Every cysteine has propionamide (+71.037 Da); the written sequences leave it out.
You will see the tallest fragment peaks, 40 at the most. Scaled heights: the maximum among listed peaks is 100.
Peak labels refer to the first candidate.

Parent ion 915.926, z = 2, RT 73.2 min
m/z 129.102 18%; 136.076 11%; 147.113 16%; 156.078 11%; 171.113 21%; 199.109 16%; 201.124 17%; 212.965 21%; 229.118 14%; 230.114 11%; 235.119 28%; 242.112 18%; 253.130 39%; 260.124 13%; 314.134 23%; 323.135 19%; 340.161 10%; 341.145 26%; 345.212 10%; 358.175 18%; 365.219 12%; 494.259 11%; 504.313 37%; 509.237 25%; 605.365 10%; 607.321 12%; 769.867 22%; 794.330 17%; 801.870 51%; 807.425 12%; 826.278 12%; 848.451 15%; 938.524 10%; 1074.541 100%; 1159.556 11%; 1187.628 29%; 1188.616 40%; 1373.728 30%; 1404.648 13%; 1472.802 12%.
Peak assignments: 147.113 is y(1) | 365.219 is y(3) | 494.259 is y(4) | 807.425 is y(7) | 801.870 is y(14)++ | 229.118 is b(2) | 129.102 is y(1)-H2O | 769.867 is y(14)-CH4SO++ | 201.124 is a(2)
Putative peptide: VEPTDTSFM[Oxidation]EAIEFAK (probable, 90%)
Mods: oxidation on M9 | Elemental formula: C81H123N17O29S | Cleavages seen: 5 of 15 | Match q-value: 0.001 | From protein: Hydroxyacid-oxoacid transhydrogenase, mitochondrial (ADHFE1, A6QP15) | Neutral mass: 1829.837 Da
Another precursor seems to contribute: QTQVSVLPEGGETPLFK (2+), giving 230.114 is b(2) | 358.175 is b(3) | 605.365 is y(5) | 848.451 is y(8) | 1074.541 is y(10) | 1187.628 is y(11) | 1373.728 is y(13) | 1472.802 is y(14)

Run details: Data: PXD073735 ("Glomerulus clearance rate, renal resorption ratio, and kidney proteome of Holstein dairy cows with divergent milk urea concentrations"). The analysed material came from Bos taurus. Conditions of this sample: strain: German Holstein; material: kidney cortex and medulla; medium: total mixed ration, 15% crude protein. Cleavage enzyme: trypsin. Data were collected on Q Exactive HF.